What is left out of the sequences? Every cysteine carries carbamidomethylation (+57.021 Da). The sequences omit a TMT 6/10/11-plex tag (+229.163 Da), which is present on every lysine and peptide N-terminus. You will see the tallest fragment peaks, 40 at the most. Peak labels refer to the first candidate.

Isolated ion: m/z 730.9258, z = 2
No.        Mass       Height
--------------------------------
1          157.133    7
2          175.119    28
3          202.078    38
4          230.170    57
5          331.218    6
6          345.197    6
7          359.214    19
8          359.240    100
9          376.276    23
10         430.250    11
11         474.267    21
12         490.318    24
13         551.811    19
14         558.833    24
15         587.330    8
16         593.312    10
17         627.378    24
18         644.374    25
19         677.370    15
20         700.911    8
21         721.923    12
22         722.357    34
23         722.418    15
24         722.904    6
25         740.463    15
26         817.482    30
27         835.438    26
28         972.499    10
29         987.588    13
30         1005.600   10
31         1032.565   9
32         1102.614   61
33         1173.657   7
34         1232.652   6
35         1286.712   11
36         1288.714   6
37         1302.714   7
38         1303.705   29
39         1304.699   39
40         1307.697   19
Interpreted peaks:
- y_1, 175.119
- y_3, 359.240
- y_4, 474.267
- y_6, 644.374
- y_8 2+, 558.833
- b_1, 345.197
- b_3, 817.482
- b_5, 987.588
- b_6, 1102.614
- b_6 2+, 551.811
- b_7, 1173.657
- b_7 2+, 587.330
- precursor-H2O 2+, 721.923
- precursor-NH3 2+, 722.418
- tag ion, 230.170
Peptide: DKDVAN[Deamidated]AIR
Certainty: 99%
Modified residues: deamidation on N6
Calculated monoisotopic mass: 1459.8400 Da
Precursor error: -2.0 ppm
Intensity explained: 51%
Bond coverage: 6 of 8

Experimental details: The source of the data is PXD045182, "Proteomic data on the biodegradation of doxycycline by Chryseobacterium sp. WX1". Sample source (organism): Chryseobacterium sp. P567. Conditions of this sample: strain: WX1; material: cells; time: 24 h; medium: doxycycline degradation medium. Protease: trypsin. Data were collected with HCD fragmentation on Orbitrap Exploris 480.